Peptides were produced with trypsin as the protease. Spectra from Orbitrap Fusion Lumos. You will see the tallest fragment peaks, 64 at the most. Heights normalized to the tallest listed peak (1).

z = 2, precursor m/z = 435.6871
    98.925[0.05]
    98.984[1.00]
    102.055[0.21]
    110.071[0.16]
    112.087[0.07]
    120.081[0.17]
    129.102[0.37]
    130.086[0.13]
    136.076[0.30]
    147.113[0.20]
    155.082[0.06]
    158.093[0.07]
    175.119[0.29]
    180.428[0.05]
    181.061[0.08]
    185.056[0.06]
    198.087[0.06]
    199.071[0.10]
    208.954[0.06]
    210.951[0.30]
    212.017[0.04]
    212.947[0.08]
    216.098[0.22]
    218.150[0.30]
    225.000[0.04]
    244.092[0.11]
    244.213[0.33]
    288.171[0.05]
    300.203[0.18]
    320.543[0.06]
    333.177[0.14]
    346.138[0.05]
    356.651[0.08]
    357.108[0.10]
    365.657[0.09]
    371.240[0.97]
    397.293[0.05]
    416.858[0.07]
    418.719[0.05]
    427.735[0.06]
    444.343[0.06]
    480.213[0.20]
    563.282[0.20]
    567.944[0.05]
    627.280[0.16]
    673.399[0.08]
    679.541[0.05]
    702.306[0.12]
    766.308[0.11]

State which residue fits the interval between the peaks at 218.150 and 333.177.
Observed difference: 115.027. Matching residue: aspartate (D). Residue mass: 115.027.

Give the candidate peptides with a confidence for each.
NEFM[+15.9949]DAK [very strong]

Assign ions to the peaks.
102.055: Imm-E, 120.081: Imm-F, 129.102: y1-H2O, 130.086: y1-NH3, 147.113: y1, 216.098: a2, 218.150: y2, 244.092: b2, 333.177: y3, 480.213: y4, 563.282: y5-CH4SO, 627.280: y5